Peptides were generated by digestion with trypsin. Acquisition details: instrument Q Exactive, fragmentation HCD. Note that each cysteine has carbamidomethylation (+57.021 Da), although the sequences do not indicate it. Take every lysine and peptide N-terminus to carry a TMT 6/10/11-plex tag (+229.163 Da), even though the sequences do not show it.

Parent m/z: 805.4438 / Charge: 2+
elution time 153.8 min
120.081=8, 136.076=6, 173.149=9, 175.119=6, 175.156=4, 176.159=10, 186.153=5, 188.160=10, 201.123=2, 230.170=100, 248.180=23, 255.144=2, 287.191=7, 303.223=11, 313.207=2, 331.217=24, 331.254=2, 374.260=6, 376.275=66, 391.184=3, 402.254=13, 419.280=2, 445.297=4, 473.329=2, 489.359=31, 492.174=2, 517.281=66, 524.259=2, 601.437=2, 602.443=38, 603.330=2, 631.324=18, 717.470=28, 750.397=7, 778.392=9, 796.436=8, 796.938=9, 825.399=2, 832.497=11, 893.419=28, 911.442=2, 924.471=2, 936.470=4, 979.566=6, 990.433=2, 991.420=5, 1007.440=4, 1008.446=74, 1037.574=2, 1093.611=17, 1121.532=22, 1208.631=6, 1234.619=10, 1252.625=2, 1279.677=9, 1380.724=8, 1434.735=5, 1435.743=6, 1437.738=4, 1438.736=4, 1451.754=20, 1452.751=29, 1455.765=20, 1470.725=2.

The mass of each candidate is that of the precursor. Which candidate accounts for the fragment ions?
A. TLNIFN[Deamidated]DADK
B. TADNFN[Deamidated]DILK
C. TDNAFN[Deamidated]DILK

Answer: B
Looking at matched b and y ions, we get 4 for A, 18 for B and 14 for C.

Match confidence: 0.99
Peak assignments:
ion	m/z
y1	376.275
y2	489.359
y3	602.443
y4	717.470
y5	832.497
y6	979.566
y7	1093.611
y8	1208.631
y9	1279.677
b1	331.217
b2	402.254
b3	517.281
b4	631.324
b5	778.392
b6	893.419
b7	1008.446
b8	1121.532
b9	1234.619
b7-H2O	990.433
b7-NH3	991.420
a1	303.223
a2	374.260
a4	603.330
a5	750.397
p-H2O^2	796.436
p-NH3^2	796.938
internal DNFN[Deamidated]	492.174
imm F	120.081
cleaved tag	230.170